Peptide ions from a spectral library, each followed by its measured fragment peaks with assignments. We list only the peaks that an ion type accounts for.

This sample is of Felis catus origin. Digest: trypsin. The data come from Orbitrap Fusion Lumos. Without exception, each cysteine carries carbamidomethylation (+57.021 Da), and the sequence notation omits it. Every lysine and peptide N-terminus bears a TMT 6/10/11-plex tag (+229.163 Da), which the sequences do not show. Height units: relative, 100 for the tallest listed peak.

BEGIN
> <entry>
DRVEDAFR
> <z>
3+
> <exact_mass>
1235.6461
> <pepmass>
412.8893
102.055:24 <immonium E>
112.087:15 <immonium R-NH3>
120.080:62 <immonium F>
158.092:20 <y1-NH3>
175.118:100 <y1>
230.169:79 <tag ion>
251.152:14 <b2++>
305.160:15 <y2-NH3>
322.186:10 <y2>
345.196:13 <b1>
365.207:10 <b4++>
393.223:55 <y3>
422.721:92 <b5++>
446.734:17 <y7++>
458.239:15 <b6++>
484.270:34 <b2-NH3>
508.249:27 <y4>
583.338:12 <b3-NH3>
619.282:12 <y5-H2O>
637.292:30 <y5>
736.358:12 <y6>
END
ID confidence: firm

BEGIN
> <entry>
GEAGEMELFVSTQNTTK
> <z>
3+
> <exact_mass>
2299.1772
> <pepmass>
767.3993
101.070:13 <immonium Q>
102.055:7 <immonium E>
104.052:11 <immonium M>
120.080:49 <immonium F>
230.169:81 <tag ion>
376.274:34 <y1>
477.321:28 <y2>
578.369:23 <y3>
673.332:39 <b5>
674.399:9 <y4-H2O>
675.387:16 <y4-NH3>
692.412:31 <y4>
803.443:8 <y5-NH3>
804.371:33 <b6>
820.467:14 <y5>
905.418:9 <a7>
921.514:9 <y6>
933.413:100 <b7>
1008.547:22 <y7>
1018.506:8 <a8>
1046.497:61 <b8>
1165.574:8 <a9>
1193.566:30 <b9>
1292.628:10 <b10>
END
ID confidence: firm

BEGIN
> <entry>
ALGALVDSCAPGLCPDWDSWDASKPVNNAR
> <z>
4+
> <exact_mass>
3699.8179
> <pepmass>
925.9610
133.042:7 <immonium C(cam)>
155.081:17 <int PG>
175.118:7 <y1>
215.102:9 <int VD>
230.169:14 <tag ion>
268.165:14 <int PGL>
301.206:5 <b1>
328.185:4 <int LVD>
373.117:4 <int CPD>
414.291:6 <b2>
428.195:15 <int PGLC>
471.311:9 <b3>
514.191:4 <int PDWD>
514.352:4 <a4>
542.349:52 <b4>
593.347:21 <y9++>
627.437:5 <a5>
640.276:5 <int PGLCPD>
655.432:100 <b5>
670.361:31 <y6>
754.500:40 <b6>
787.415:26 <y12++>
838.735:8 <y20+++>
839.071:13 <y20+++ M+1>
844.928:8 <y13++>
869.527:31 <b7>
937.968:32 <y14++>
938.552:5 <b8-H2O>
956.557:12 <b8>
995.482:8 <y15++>
1035.001:4 <y16-H2O++>
1044.008:62 <y16++>
1088.592:7 <a9>
1098.583:4 <b9-H2O>
1114.650:7 <y8>
1115.511:6 <y17-NH3++>
1116.589:18 <b9>
1124.023:23 <y17++>
1159.632:3 <a10>
1180.563:5 <y18++>
1185.687:16 <y9>
1187.625:22 <b10>
1209.076:11 <y19++>
1249.091:6 <y20-NH3++>
1257.601:34 <y20++>
1293.128:3 <y21++>
1300.710:4 <y10>
1573.825:4 <y12>
1693.851:4 <b15-H2O>
END
ID confidence: firm